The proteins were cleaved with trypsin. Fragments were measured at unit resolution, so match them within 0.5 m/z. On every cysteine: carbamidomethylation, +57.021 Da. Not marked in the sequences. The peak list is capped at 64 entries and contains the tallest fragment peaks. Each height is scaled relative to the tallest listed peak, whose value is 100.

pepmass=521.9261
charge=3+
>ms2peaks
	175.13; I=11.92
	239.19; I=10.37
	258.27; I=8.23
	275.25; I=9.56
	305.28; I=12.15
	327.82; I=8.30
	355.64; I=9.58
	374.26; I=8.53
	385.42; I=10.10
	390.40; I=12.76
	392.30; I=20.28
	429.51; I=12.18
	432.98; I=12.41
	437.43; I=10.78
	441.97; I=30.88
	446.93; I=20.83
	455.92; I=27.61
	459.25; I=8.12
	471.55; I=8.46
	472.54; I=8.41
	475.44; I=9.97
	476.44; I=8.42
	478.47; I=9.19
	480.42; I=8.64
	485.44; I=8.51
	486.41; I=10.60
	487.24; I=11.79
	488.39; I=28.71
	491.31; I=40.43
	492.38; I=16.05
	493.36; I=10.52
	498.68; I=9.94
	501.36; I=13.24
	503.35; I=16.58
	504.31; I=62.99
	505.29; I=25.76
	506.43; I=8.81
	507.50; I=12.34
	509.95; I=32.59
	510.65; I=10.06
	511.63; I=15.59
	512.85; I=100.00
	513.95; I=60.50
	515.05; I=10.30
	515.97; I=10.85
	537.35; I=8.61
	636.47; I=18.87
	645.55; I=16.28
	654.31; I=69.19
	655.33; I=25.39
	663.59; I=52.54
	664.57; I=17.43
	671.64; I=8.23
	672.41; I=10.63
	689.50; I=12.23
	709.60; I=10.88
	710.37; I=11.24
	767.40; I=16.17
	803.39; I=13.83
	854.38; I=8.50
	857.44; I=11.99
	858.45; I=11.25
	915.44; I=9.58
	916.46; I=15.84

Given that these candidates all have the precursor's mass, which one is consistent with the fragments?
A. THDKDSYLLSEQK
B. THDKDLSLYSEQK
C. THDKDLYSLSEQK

(B)
How many b and y ions match? 8 for A, 14 for B and 12 for C.

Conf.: 0.99
Peaks accounted for: 654.31 [y(5)]; 663.59 [y(11)++]; 491.31 [y(4)]; 455.92 [b(8)++]; 655.33 [y(5) M+1]; 645.55 [b(11)++]; 767.40 [y(6)]; 492.38 [y(4) M+1]; 710.37 [b(6)]; 709.60 [b(12)++]; 239.19 [b(2)]; 355.64 [b(6)++]; 275.25 [y(2)]; 537.35 [b(9)++]; 854.38 [y(7)]; 327.82 [y(5)++]